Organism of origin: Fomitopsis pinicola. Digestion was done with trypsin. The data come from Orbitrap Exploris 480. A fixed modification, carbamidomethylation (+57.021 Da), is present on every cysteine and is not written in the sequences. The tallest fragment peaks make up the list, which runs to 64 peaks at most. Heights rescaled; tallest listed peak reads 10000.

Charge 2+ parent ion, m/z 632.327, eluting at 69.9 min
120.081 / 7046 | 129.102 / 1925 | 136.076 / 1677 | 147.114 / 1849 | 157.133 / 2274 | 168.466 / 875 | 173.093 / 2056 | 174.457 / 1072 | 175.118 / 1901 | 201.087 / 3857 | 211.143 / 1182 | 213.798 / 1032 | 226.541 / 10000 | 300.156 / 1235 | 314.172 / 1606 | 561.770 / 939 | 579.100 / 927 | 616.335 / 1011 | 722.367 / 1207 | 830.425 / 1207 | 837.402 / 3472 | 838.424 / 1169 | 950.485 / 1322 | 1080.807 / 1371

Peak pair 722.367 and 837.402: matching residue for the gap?
The spacing of 115.035 matches aspartate (D), whose residue mass is 115.027.

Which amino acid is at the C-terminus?
Lysine (K).

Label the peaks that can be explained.
147.114 y1 +K; 722.367 y6; 837.402 y7 +D; 950.485 y8 +L; 201.087 b2 +AE; 314.172 b3 +L; 129.102 y1-H2O; 173.093 a2; 300.156 internal LDA; 120.081 immonium F

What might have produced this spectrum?
AELLDAVEFEK - almost certain

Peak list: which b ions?
b2 and b3.